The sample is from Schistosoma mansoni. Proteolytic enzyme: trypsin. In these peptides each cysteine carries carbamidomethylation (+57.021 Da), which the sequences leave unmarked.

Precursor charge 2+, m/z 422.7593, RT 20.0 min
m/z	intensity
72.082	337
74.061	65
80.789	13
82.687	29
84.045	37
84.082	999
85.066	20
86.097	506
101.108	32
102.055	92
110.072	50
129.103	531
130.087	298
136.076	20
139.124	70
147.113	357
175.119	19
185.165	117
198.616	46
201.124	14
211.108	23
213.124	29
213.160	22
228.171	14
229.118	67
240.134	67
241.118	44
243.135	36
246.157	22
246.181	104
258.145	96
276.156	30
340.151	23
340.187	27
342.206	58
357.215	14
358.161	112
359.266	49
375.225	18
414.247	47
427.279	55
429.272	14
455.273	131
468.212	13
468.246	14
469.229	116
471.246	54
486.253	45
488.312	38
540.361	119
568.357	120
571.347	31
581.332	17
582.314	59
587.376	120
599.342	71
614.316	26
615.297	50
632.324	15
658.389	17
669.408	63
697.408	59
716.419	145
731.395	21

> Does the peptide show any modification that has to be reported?
None to report.

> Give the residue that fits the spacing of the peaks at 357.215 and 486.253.
A gap of 129.038 fits glutamate (E), residue mass 129.043.

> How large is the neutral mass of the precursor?
843.504 Da, from (m/z − 1.00728) × 2.

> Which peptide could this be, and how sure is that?
KEVEIVK
Probability correct: 99%

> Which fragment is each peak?
72.08 Imm-V, 84.05 Imm-E-H2O, 84.08 Imm-K-NH3, 86.10 Imm-L/I, 101.11 a1+, 102.06 Imm-E, 129.10 y1-H2O+, 130.09 y1-NH3+, 147.11 y1+, 185.17 int IV-CO, 201.12 int EV-CO, 211.11 int EV-H2O, 213.16 int IV, 228.17 y2-H2O+, 229.12 int EV, 240.13 b2-H2O+, 241.12 b2-NH3+, 243.14 int EI, 246.18 y2+, 258.15 b2+, 340.15 int EVE-H2O, 340.19 b3-NH3+, 357.22 b3+, 358.16 int EVE, 359.27 y3+, 414.25 p-NH3++, 468.25 b4-H2O+, 469.23 b4-NH3+, 471.25 int EVEI, 486.25 b4+, 488.31 y4+, 571.35 a5+, 581.33 b5-H2O+, 582.31 b5-NH3+, 587.38 y5+, 599.34 b5+, 716.42 y6+